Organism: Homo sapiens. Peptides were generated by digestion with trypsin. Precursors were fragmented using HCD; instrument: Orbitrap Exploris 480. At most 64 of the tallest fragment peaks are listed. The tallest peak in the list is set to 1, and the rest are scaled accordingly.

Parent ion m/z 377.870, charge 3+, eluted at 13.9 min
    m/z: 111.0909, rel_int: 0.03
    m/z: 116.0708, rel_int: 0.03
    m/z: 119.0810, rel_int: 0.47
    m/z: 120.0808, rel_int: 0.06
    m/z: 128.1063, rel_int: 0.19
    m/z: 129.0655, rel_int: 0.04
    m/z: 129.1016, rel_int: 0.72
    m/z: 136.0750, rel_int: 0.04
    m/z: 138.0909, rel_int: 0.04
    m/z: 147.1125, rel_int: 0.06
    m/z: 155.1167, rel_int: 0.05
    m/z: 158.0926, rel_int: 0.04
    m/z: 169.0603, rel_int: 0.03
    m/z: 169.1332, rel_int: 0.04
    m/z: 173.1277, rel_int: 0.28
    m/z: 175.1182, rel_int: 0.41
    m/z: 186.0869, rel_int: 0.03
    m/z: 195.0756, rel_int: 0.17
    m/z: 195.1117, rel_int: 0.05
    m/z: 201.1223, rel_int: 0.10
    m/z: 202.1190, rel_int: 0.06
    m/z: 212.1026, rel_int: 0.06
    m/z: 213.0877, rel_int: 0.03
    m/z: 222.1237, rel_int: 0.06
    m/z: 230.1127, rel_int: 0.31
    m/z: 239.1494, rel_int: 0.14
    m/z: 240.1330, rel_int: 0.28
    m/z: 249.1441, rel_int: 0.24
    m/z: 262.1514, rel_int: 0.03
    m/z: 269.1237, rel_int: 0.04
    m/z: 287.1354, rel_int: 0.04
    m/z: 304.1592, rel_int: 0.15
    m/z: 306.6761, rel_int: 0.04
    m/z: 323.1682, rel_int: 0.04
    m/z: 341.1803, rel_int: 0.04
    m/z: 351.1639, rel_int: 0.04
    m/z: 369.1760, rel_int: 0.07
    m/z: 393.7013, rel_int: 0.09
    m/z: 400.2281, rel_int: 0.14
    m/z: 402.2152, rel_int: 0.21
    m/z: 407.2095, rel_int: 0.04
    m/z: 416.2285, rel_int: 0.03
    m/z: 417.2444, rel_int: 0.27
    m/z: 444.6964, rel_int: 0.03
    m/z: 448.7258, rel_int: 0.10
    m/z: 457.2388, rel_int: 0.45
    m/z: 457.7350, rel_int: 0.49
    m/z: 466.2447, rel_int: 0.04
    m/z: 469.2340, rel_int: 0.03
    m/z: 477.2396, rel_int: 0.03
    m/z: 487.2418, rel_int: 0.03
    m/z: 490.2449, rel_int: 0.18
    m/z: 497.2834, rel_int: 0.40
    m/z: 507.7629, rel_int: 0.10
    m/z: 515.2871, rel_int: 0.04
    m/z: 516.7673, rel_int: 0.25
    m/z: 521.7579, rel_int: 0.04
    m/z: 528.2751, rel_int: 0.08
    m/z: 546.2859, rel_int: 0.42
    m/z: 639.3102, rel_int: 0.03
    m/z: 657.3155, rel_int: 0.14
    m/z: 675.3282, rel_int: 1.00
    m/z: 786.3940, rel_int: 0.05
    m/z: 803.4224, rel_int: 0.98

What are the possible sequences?
VTQKEELER [firm, 99%]

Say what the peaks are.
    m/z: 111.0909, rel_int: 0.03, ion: none
    m/z: 116.0708, rel_int: 0.03, ion: none
    m/z: 119.0810, rel_int: 0.47, ion: none
    m/z: 120.0808, rel_int: 0.06, ion: none
    m/z: 128.1063, rel_int: 0.19, ion: none
    m/z: 129.0655, rel_int: 0.04, ion: none
    m/z: 129.1016, rel_int: 0.72, ion: none
    m/z: 136.0750, rel_int: 0.04, ion: none
    m/z: 138.0909, rel_int: 0.04, ion: none
    m/z: 147.1125, rel_int: 0.06, ion: none
    m/z: 155.1167, rel_int: 0.05, ion: none
    m/z: 158.0926, rel_int: 0.04, ion: y1-NH3
    m/z: 169.0603, rel_int: 0.03, ion: none
    m/z: 169.1332, rel_int: 0.04, ion: none
    m/z: 173.1277, rel_int: 0.28, ion: a2
    m/z: 175.1182, rel_int: 0.41, ion: y1
    m/z: 186.0869, rel_int: 0.03, ion: none
    m/z: 195.0756, rel_int: 0.17, ion: none
    m/z: 195.1117, rel_int: 0.05, ion: none
    m/z: 201.1223, rel_int: 0.10, ion: b2
    m/z: 202.1190, rel_int: 0.06, ion: internal TQ-CO
    m/z: 212.1026, rel_int: 0.06, ion: internal TQ-H2O
    m/z: 213.0877, rel_int: 0.03, ion: none
    m/z: 222.1237, rel_int: 0.06, ion: none
    m/z: 230.1127, rel_int: 0.31, ion: internal TQ
    m/z: 239.1494, rel_int: 0.14, ion: none
    m/z: 240.1330, rel_int: 0.28, ion: none
    m/z: 249.1441, rel_int: 0.24, ion: none
    m/z: 262.1514, rel_int: 0.03, ion: none
    m/z: 269.1237, rel_int: 0.04, ion: none
    m/z: 287.1354, rel_int: 0.04, ion: y2-NH3
    m/z: 304.1592, rel_int: 0.15, ion: y2
    m/z: 306.6761, rel_int: 0.04, ion: none
    m/z: 323.1682, rel_int: 0.04, ion: none
    m/z: 341.1803, rel_int: 0.04, ion: none
    m/z: 351.1639, rel_int: 0.04, ion: none
    m/z: 369.1760, rel_int: 0.07, ion: none
    m/z: 393.7013, rel_int: 0.09, ion: y6-NH3(2+)
    m/z: 400.2281, rel_int: 0.14, ion: none
    m/z: 402.2152, rel_int: 0.21, ion: y6(2+)
    m/z: 407.2095, rel_int: 0.04, ion: none
    m/z: 416.2285, rel_int: 0.03, ion: none
    m/z: 417.2444, rel_int: 0.27, ion: y3
    m/z: 444.6964, rel_int: 0.03, ion: none
    m/z: 448.7258, rel_int: 0.10, ion: none
    m/z: 457.2388, rel_int: 0.45, ion: y7-H2O(2+)
    m/z: 457.7350, rel_int: 0.49, ion: y7-NH3(2+)
    m/z: 466.2447, rel_int: 0.04, ion: y7(2+)
    m/z: 469.2340, rel_int: 0.03, ion: none
    m/z: 477.2396, rel_int: 0.03, ion: none
    m/z: 487.2418, rel_int: 0.03, ion: none
    m/z: 490.2449, rel_int: 0.18, ion: none
    m/z: 497.2834, rel_int: 0.40, ion: none
    m/z: 507.7629, rel_int: 0.10, ion: y8-H2O(2+)
    m/z: 515.2871, rel_int: 0.04, ion: none
    m/z: 516.7673, rel_int: 0.25, ion: y8(2+)
    m/z: 521.7579, rel_int: 0.04, ion: none
    m/z: 528.2751, rel_int: 0.08, ion: y4-H2O
    m/z: 546.2859, rel_int: 0.42, ion: y4
    m/z: 639.3102, rel_int: 0.03, ion: none
    m/z: 657.3155, rel_int: 0.14, ion: y5-H2O
    m/z: 675.3282, rel_int: 1.00, ion: y5
    m/z: 786.3940, rel_int: 0.05, ion: y6-NH3
    m/z: 803.4224, rel_int: 0.98, ion: y6

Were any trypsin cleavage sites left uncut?
The count is 1, after K4.

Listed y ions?
y1, y2, y3, y4, y5, y6, y7 and y8.

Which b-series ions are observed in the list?
b2.

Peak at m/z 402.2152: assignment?
Assignment for m/z 402.2152: y6(2+), i.e. the last 6 residues (KEELER), charge 2+.